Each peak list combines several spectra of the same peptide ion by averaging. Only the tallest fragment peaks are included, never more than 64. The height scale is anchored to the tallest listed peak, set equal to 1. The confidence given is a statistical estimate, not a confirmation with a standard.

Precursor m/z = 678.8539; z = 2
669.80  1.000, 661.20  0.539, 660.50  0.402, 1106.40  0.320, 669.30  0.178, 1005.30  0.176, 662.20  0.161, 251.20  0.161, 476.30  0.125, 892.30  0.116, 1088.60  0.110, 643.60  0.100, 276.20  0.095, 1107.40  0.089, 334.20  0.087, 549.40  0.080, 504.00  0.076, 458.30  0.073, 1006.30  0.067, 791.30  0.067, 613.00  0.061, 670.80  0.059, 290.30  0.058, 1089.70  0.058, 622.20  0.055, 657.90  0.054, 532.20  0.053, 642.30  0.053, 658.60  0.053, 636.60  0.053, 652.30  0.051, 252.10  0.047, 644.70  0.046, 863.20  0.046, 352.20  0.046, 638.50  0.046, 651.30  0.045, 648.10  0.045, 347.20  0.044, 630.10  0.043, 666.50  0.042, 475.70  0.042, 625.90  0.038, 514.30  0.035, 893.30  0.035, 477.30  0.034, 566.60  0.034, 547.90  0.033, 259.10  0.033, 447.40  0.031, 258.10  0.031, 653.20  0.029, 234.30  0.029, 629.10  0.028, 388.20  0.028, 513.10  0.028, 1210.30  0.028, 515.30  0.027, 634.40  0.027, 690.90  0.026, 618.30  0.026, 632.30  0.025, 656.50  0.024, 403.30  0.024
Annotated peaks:
276.20  y2
347.20  y3
476.30  y4
791.30  y7
892.30  y8
1005.30  y9
1106.40  y10
251.20  b2
352.20  b3
258.10  y2-H2O
259.10  y2-NH3
1088.60  y10-H2O
334.20  b3-H2O
661.20  b6-H2O or y6-NH3
669.80  parent-H2O++
477.30  y4 isotope
893.30  y8 isotope
1006.30  y9 isotope
1089.70  y10-H2O isotope
1107.40  y10 isotope
Assignment: LHTLTISDEAEK - 99%
Modified residues: none
Formula: C58H97N15O22
Calculated monoisotopic mass: 1355.6933 Da
Cleavages seen: 7 of 11
Protein: Pre-mRNA-splicing factor cwf10 (cwf10, O94316)
Residues: 392-403
Stretches of unproven order: L1-H2, I6-D8, E11-K12

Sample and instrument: Biological source: Schizosaccharomyces pombe. Fragmentation type: CID. Low-resolution MS/MS; allow 0.5 m/z on fragment masses.